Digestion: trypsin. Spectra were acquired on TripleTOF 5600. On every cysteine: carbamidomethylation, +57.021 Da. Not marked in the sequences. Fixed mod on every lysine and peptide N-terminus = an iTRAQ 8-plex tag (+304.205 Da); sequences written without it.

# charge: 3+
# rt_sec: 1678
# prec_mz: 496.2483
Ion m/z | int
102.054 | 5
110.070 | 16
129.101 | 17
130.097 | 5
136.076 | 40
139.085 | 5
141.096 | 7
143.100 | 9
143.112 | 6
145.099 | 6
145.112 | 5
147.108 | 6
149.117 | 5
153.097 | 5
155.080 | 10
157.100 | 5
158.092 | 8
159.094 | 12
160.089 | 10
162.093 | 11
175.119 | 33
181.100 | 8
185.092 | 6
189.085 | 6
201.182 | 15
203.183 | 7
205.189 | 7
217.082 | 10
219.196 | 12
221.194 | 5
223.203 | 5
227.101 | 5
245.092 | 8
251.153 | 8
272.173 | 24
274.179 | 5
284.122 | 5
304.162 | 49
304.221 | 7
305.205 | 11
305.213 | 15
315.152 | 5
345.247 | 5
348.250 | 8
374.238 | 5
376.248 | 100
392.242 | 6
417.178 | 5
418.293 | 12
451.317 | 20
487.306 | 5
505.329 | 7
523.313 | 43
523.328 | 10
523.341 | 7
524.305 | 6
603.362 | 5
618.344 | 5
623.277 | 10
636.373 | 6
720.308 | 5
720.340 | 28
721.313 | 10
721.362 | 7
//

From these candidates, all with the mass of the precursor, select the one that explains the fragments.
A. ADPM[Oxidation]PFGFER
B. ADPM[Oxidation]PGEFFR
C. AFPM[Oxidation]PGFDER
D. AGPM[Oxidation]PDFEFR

C: AFPM[Oxidation]PGFDER. The b and y ion matches total 3 for A, 2 for B, 6 for C and 2 for D.

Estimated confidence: high, 98%
Marked peaks: immonium E 102.05 | y1-17 158.09 | y1 175.12 | y2 304.16 | cleaved tag 305.21 | a1 348.25 | b1 376.25 | internal PGFD 417.18 | b2 523.31 | y5 623.28 | y6 720.34